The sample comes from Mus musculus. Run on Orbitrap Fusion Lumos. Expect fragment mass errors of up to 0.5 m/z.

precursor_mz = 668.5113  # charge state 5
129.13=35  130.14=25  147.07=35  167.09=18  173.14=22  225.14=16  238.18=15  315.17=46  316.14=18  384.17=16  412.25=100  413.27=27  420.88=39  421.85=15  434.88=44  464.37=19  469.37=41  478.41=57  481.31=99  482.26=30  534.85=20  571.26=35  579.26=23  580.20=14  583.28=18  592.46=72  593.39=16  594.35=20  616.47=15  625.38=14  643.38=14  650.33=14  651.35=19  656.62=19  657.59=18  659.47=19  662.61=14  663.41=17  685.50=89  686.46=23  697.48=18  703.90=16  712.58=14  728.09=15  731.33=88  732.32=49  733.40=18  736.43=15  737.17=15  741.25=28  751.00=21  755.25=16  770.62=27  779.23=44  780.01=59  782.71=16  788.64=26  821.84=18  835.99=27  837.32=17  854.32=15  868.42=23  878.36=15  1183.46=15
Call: KAPSPIHETATNSHVLGMGEDLSHDNT[Phospho]FPR (prob. 0.95); or KAPSPIHETATNSHVLGMGEDLS[Phospho]HDNTFPR (prob. 0.05)
Positional isomers that this scan does not fully resolve.
Mods: phosphorylation on T27; Formula: C139H217N42O50PS; Calculated mass: 3337.5187 Da; Precursor mass error: +0.4 ppm; Matched intensity: 35%; Bonds covered: 3 of 29; Order not shown by the fragments: K1-S4, H7-R30
Peak labels (first sequence): {"b(4)": 384.17, "y(7)-H3PO4++": 434.88, "y(8)-H3PO4++": 478.41, "b(5)": 481.31, "b(5) isotope": 482.26, "y(4)-NH3": 583.28, "y(10)-H3PO4++": 592.46, "b(6)": 594.35, "y(12)-H3PO4++": 685.50, "b(7) or y(6)-H3PO4": 731.33, "b(14)++ or y(19)+++": 736.43, "y(13)-H3PO4++": 751.00, "y(15)-H3PO4++": 835.99, "y(7)-H3PO4": 868.42, "y(10)-H3PO4": 1183.46}